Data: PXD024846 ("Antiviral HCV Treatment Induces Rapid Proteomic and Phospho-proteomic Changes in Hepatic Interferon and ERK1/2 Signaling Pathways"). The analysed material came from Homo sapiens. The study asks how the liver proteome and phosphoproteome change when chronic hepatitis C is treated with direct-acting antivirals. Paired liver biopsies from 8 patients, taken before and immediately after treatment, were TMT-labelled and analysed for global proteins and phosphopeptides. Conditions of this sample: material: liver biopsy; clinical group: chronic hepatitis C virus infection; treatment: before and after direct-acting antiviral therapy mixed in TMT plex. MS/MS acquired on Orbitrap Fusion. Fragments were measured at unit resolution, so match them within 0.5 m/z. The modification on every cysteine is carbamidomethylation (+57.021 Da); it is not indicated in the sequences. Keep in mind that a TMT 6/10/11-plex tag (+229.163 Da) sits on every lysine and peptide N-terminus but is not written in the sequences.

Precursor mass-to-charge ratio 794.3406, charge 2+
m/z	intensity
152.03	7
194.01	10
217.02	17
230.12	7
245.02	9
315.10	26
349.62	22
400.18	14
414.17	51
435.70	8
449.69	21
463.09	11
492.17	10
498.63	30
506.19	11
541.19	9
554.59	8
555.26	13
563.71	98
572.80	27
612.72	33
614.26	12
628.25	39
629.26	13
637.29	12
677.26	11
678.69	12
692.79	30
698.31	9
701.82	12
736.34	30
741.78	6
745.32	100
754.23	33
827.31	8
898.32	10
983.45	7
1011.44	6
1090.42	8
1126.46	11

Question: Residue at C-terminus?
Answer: The residue is serine (S).

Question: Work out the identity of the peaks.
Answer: b8++ = 555.26, b9++ = 612.72, b10++ = 677.26, b11++ = 741.78, y2-H2O = 217.02, b5-H3PO4 = 698.31, b6-H3PO4 = 827.31, b6-H3PO4++ = 414.17, b7-H3PO4 = 898.32, b7-H3PO4++ = 449.69, b8-H3PO4 = 1011.44, b8-H3PO4++ = 506.19, b9-H3PO4 = 1126.46, b9-H3PO4++ = 563.71, b10-H3PO4++ = 628.25, b11-H3PO4++ = 692.79, precursor-H3PO4++ = 745.32

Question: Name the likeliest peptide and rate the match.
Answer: ARGDS[+79.9663]EALDEES
Assignment confidence: 99%

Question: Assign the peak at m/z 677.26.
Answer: m/z 677.26 is assigned as b10++, that is, the first 10 residues (ARGDSEALDE), charge 2+.